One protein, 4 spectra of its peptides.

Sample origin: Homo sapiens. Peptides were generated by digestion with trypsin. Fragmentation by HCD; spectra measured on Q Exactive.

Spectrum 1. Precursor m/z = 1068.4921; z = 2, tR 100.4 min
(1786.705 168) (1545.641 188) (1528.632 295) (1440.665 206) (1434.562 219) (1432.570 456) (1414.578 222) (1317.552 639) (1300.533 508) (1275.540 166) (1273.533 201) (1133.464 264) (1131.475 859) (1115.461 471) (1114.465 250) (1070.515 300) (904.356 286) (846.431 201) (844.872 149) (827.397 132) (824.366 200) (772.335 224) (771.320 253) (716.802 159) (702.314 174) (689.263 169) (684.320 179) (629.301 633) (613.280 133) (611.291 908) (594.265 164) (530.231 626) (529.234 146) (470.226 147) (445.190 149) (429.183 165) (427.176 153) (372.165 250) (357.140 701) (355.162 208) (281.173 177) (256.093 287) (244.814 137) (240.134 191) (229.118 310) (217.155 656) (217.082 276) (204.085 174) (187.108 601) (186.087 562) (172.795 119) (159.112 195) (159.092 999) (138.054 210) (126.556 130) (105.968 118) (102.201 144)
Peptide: GQWGTVC[+57.0215]DNLWDLTDASVV - 0.99
Peaks accounted for: 159.09 = W immonium | 159.11 = int. SV-28 | 186.09 = b2 | 187.11 = int. SV | 217.08 = int. TD | 217.16 = y2 | 229.12 = int. DL | 372.17 = b3 | 429.18 = b4 | 445.19 = int. DLTD | 529.23 = int. DNLW | 530.23 = b5 | 611.29 = b6-18 | 629.30 = b6 | 771.32 = b7-18 | 904.36 = b8 | 1114.47 = b10-17 | 1131.48 = b10 | 1300.53 = b11-17 | 1317.55 = b11 | 1414.58 = b12-18 | 1432.57 = b12 | 1528.63 = b13-17 | 1545.64 = b13

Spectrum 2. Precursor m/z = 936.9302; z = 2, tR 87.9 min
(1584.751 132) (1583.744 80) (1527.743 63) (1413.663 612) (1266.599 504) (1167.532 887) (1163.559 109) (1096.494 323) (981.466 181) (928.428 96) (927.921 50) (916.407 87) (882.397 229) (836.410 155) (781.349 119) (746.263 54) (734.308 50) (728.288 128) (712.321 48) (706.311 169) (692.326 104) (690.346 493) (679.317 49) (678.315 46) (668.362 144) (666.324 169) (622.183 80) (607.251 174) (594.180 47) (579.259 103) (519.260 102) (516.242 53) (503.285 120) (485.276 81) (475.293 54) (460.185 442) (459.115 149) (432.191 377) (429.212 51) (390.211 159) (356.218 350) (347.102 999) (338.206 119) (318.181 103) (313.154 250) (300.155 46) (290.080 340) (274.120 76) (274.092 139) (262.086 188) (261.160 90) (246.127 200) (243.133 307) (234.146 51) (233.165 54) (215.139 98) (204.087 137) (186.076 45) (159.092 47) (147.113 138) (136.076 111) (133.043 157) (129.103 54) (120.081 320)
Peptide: C[+57.0215]EGLFVADVTDFEGWK - 0.99
Peaks accounted for: 120.08 = F immonium | 129.10 = y1-18 | 133.04 = a1 | 147.11 = y1 | 159.09 = W immonium | 233.17 = int. LF-28 | 261.16 = int. LF | 262.09 = a2 | 290.08 = b2 | 300.16 = int. EGL | 318.18 = int. GLF | 347.10 = b3 | 390.21 = y3 | 432.19 = a4 | 460.19 = b4 | 519.26 = y4 | 579.26 = a5 | 607.25 = b5 | 666.32 = y5 | 781.35 = y6 | 882.40 = y7 | 927.92 = p-18(2+) | 928.43 = p-18(2+) 13C | 981.47 = y8 | 1096.49 = y9 | 1167.53 = y10 | 1266.60 = y11 | 1413.66 = y12

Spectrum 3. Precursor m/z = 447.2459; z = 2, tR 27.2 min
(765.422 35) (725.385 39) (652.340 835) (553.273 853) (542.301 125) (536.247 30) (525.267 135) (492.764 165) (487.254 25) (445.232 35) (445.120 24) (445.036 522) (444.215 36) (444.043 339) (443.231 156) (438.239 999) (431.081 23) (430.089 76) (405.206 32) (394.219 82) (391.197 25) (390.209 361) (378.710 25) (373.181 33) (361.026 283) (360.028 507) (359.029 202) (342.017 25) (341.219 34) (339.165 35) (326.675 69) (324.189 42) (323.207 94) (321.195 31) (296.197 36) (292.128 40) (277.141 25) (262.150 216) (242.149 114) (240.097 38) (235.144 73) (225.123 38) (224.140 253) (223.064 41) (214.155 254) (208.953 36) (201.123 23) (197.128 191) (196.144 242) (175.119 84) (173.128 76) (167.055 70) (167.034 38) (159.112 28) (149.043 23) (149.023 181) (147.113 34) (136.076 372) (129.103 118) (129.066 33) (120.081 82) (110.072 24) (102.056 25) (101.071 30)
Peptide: QLVYQSR - 0.99
Peaks accounted for: 101.07 = a1 | 136.08 = Y immonium | 175.12 = y1 | 214.16 = a2 | 224.14 = b2-18 | 225.12 = b2-17 | 242.15 = b2 | 262.15 = y2 | 277.14 = y4(2+) | 292.13 = int. YQ | 323.21 = b3-18 | 324.19 = b3-17 | 326.68 = y5(2+) | 341.22 = b3 | 373.18 = y3-17 | 390.21 = y3 | 391.20 = int. VYQ | 438.24 = p-18(2+) | 487.25 = b4-17 | 536.25 = y4-17 | 553.27 = y4 | 652.34 = y5 | 765.42 = y6

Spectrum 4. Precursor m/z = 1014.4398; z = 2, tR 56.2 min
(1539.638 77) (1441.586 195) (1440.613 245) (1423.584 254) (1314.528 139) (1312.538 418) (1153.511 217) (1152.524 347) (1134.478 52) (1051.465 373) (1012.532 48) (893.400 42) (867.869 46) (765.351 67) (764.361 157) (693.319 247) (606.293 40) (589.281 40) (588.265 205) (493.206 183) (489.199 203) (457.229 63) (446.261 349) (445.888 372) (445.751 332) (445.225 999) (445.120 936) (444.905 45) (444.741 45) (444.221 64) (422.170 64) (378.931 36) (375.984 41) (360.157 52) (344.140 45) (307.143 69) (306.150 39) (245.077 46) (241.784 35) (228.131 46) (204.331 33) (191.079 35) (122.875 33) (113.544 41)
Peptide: MLDEVQC[+57.0215]TGTEASLADC[+57.0215]K - 0.99
Peaks accounted for: 307.14 = y2 | 360.16 = b3 | 422.17 = y3 | 457.23 = int. LDEV | 489.20 = b4 | 493.21 = y4 | 588.27 = b5 | 606.29 = y5 | 693.32 = y6 | 764.36 = y7 | 893.40 = y8 | 1051.47 = y10 | 1152.52 = y11 | 1312.54 = y12 | 1423.58 = y13-17 | 1440.61 = y13

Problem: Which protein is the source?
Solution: Galectin-3-binding protein (LGALS3BP, Q08380).

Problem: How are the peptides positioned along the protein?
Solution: GQWGTVCDNLWDLTDASVV (43-61), MLDEVQCTGTEASLADCK (87-104), QLVYQSR (429-435), CEGLFVADVTDFEGWK (526-541).

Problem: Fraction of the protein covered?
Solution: A total of 60 of 585 residues (10%).